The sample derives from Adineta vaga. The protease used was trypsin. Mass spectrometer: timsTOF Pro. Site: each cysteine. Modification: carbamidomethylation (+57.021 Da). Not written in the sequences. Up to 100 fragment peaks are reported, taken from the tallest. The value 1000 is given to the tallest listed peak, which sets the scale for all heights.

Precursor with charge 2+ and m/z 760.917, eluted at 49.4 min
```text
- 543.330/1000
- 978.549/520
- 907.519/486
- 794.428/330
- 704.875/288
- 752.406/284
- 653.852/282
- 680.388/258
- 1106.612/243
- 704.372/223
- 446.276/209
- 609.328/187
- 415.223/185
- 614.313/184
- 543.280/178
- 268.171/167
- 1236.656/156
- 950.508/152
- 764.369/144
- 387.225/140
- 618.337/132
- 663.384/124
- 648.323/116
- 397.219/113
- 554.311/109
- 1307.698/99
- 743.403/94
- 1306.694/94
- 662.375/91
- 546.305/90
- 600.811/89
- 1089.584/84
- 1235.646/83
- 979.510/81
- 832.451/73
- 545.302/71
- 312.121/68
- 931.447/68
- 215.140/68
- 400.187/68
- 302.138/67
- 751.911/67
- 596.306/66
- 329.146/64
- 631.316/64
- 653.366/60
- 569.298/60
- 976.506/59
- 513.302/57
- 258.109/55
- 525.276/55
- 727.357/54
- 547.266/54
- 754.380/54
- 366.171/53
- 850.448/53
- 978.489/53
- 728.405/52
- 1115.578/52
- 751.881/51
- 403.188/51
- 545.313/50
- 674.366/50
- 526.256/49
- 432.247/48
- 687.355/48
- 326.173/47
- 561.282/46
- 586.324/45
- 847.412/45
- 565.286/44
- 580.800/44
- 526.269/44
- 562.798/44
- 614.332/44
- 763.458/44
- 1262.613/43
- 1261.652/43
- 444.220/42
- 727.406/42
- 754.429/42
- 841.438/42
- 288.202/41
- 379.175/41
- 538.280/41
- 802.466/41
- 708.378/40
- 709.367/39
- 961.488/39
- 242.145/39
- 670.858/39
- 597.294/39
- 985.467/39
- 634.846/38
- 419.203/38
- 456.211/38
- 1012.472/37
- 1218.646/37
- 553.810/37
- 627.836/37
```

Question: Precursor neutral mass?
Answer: 1519.819 Da, obtained as 2 × (m/z − 1.00728).

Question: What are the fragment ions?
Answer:
  215.140 b2
  258.109 int(EQ)
  302.138 int(TAE)
  329.146 int(AEQ)
  387.225 a4
  400.187 int(AEQA)
  415.223 b4
  446.276 y3
  525.276 b5-H2O
  526.256 b5-NH3
  538.280 b10++
  543.280 b5
  543.330 y4
  545.302 y9-NH3++
  553.810 y9++
  586.324 a6
  596.306 b6-H2O
  597.294 b6-NH3
  609.328 y10-H2O++
  614.313 b6
  618.337 y10++
  631.316 b11++
  653.852 y11++
  680.388 y5
  704.372 y12++
  704.875 y12++ M+1
  727.406 b7
  751.911 prec-H2O++
  752.406 prec-NH3++
  794.428 y6
  841.438 b8
  907.519 y7
  950.508 a9
  961.488 b9-NH3
  978.489 b9
  978.549 y8
  1089.584 y9-NH3
  1106.612 y9
  1218.646 y10-NH3
  1235.646 y10
  1261.652 b11
  1306.694 y11
  1307.698 y11 M+1

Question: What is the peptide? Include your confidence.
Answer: LTAEQALNHPWLK
Estimated confidence: very high
Alternatives: none found